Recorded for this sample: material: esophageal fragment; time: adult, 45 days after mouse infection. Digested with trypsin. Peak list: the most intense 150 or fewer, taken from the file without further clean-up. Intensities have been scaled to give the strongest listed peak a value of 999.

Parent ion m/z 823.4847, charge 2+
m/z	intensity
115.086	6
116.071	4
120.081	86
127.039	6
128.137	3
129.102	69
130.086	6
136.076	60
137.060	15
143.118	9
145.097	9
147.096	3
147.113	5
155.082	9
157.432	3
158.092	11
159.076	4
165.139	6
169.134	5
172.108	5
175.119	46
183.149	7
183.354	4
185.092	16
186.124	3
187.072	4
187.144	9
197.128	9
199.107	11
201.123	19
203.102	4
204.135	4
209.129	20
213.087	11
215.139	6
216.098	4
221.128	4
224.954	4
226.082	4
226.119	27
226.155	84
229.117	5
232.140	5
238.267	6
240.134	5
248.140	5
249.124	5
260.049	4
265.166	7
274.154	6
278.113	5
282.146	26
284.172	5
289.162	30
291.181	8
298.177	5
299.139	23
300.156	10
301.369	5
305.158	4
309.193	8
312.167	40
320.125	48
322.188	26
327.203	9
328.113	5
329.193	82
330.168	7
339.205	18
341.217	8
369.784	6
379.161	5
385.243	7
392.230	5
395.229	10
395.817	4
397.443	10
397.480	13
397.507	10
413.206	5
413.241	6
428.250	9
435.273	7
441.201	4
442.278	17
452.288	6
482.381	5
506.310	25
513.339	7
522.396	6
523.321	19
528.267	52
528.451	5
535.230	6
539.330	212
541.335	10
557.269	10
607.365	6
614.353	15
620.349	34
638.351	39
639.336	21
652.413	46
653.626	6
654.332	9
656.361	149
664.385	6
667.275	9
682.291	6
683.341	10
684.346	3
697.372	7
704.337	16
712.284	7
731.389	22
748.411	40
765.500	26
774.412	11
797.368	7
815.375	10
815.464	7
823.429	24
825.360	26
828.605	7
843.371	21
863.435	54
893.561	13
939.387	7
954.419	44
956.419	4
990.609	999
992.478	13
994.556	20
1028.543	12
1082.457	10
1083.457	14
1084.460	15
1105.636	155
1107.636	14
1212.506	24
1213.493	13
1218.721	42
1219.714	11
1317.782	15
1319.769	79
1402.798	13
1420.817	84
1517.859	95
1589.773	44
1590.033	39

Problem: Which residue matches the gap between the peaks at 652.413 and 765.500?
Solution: The peaks are 113.087 apart, matching leucine or isoleucine (L/I) with residue mass 113.084.

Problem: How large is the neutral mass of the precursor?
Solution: 1644.955 Da, i.e. (m/z − 1.00728) × 2.

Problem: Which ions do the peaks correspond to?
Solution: 990.609 (y9); 539.330 (y5); 1105.636 (y10); 656.361 (b6); 1517.859 (y14); 226.155 (b2); 1420.817 (y13); 329.193 (y3); 1319.769 (y12); 528.267 (int(PTTID)); 175.119 (y1); 652.413 (y6); 1218.721 (y11); 312.167 (y3-NH3); 638.351 (b6-H2O); 226.119 (int(PQ)); 765.500 (y7); 282.146 (int(PTT-H2O)); 639.336 (b6-NH3); 994.556 (b9); 209.129 (b2-NH3); 201.123 (int(ID-CO)); 523.321 (b5-H2O); 339.205 (int(PQL)); 442.278 (y4); 185.092 (int(DP-CO)); 1317.782 (b12); 1107.636 (b10); 1402.798 (y13-H2O); 893.561 (y8); 213.087 (int(DP)); 158.092 (y1-NH3); 1219.714 (y11 M+1); 199.107 (int(PT)); 541.335 (b5); 300.156 (int(PTT)); 428.250 (b4); 197.128 (int(TI-H2O)); 187.144 (int(TI-CO)); 155.082 (int(PG)); 327.203 (b3); 309.193 (b3-H2O); 330.168 (int(TID)); 513.339 (a5); 413.241 (int(PTTI)); 215.139 (int(TI)); 452.288 (int(PQLI)); 232.140 (y2); 229.117 (int(ID)); 203.102 (int(TT))

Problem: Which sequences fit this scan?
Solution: KPTTIDPQLIPIPGR
Confidence: 99%
Alternatives: none

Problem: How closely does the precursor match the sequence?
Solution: By calculation the m/z is 823.4854, which means an error of -0.9 ppm.

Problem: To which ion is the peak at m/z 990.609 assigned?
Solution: The peak at m/z 990.609 is the ion y9, which here means the last 9 residues (PQLIPIPGR), charge 1+.

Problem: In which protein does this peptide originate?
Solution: Basement membrane-specific heparan sulfate proteoglycan core protein (A0A5K4F322), residues 4300 to 4314; it is shared, with other genes numbering 1.

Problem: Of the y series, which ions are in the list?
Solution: y1, y2, y3, y4, y5, y6, y7, y8, y9, y10, y11, y12, y13 and y14.